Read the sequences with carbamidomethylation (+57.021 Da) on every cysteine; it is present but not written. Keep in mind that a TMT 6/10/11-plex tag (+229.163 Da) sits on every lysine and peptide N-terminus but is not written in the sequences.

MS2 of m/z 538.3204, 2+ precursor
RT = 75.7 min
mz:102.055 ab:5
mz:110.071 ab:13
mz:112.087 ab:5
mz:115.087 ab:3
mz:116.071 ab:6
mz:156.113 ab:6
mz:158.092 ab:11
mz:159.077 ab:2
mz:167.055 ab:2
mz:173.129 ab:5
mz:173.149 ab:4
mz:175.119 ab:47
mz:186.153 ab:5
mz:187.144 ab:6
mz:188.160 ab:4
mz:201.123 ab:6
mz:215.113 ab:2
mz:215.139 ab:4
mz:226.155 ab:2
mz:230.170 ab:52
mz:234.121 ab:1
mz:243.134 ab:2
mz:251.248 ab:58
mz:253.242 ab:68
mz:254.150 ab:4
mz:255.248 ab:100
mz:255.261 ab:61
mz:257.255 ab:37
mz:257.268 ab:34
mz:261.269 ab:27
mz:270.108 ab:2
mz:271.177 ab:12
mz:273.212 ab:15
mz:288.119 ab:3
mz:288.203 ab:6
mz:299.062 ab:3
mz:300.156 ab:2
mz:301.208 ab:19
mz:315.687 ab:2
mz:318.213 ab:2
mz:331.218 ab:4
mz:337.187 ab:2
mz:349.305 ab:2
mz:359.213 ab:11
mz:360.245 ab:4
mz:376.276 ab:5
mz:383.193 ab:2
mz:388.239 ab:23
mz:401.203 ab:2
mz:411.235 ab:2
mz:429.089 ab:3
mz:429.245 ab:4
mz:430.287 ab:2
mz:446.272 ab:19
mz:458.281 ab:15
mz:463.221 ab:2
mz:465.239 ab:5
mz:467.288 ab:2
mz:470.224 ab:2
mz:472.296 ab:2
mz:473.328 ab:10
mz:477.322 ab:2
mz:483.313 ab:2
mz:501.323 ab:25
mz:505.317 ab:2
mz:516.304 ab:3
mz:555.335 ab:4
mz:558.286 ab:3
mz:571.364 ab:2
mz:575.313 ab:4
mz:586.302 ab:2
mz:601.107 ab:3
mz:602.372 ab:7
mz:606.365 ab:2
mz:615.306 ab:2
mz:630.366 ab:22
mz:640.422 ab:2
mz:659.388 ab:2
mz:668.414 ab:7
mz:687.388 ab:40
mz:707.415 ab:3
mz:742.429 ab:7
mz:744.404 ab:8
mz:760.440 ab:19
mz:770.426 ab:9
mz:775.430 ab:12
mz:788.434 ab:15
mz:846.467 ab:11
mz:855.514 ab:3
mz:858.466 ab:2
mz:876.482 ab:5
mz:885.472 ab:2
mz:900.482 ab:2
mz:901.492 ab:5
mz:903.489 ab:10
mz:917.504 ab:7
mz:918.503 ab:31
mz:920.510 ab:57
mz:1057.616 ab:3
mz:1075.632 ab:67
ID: ASLEGTLR
Confidence: 99%
Chemical formula: C43[13C]4H83N12[15N]O15
Mass error: +2.4 ppm
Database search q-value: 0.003
Source protein: Keratin 18a, tandem duplicate 1 (A0A3Q2DAG1)
Protein's organism: Cyprinodon variegatus
Observed mass: 1074.626 Da
Order not fixed by the main ion series: none
Peak labels: y1 at 175.119; y2 at 288.203; y4 at 446.272; y5 at 575.313; y7 at 775.430; b1 at 301.208; b2 at 388.239; b3 at 501.323; b4 at 630.366; b5 at 687.388; b6 at 788.434; y1-NH3 at 158.092; y2-NH3 at 271.177; y4-NH3 at 429.245; y5-NH3 at 558.286; b3-H2O at 483.313; b6-H2O at 770.426; a1 at 273.212; a2 at 360.245; a3 at 473.328; a4 at 602.372; a5 at 659.388; a6 at 760.440; p at 1075.632; internal EGT-H2O at 270.108; internal EGT at 288.119; internal LEG at 300.156; internal LEGT at 401.203; immonium E at 102.055; immonium R-NH3 at 112.087; tag ion at 230.170

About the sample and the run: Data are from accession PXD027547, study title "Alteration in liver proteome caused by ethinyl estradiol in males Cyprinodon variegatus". The sample originates from Cyprinodon variegatus. Liver proteins extracted in urea/thiourea/CHAPS by sonication, acetone precipitated, trypsin digested, TMT10-plex labelled, pooled, high-pH reversed-phase fractionated into 8 fractions; nanoLC (EASY-nLC) ESI-MS/MS on LTQ Orbitrap Elite. Recorded for this sample: run type: fraction series; material: liver; sex: male; TMT mix: 5 ethinyl estradiol 100 ng/L pools and 5 solvent control (DMSO) pools; time: 7 days exposure. Cleavage enzyme: trypsin. Source instrument: LTQ Orbitrap Elite.